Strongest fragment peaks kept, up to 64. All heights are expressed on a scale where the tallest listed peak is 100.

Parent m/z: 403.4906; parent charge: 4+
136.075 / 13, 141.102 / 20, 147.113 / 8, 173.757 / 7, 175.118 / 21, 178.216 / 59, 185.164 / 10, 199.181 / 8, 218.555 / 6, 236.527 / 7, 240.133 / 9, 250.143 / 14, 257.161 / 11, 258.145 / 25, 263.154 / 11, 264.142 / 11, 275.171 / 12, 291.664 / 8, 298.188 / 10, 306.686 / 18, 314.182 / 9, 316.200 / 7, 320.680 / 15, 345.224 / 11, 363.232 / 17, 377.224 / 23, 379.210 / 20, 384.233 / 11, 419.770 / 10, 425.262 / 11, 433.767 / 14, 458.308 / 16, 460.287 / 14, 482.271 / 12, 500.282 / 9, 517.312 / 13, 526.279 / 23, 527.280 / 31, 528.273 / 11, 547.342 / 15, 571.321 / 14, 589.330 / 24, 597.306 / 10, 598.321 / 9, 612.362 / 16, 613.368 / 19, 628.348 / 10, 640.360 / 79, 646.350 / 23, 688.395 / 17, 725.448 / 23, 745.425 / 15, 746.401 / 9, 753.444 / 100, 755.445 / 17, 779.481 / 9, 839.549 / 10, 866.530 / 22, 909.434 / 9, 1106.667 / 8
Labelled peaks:
mz,ion
753.444,b6
640.360,b5
527.280,b4
258.145,y2-NH3
725.448,a6
646.350,y4
377.224,b6^2
866.530,b7
612.362,a5
320.680,b5^2
745.425,y5
433.767,b7^2
517.312,y3
275.171,y2
257.161,y2-H2O
425.262,b7-NH3^2
264.142,b4^2
628.348,y4-H2O
500.282,y3-NH3
147.113,y1
Peptide: IC[Carbamidomethyl]RPLLIVEK[GG]QK (high, 99%)
Modified residues: carbamidomethylation on C2 and a diglycine remnant of ubiquitin on K10; Molecular formula: C71H127N21O19S; Theoretical neutral mass: 1609.9338 Da; Intensity explained: 46%; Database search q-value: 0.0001; Precursor neutral mass: 1609.933 Da

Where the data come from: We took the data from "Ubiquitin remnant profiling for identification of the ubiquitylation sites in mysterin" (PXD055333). Organism: Homo sapiens. Sample conditions: strain: HEK293T; material: cells; genotype: mysterin RZ finger mutant (H4509A) overexpression; extract: K-ε-GG ubiquitin remnant peptide enrichment. Digest: trypsin. These are HCD spectra acquired on Orbitrap Fusion Lumos.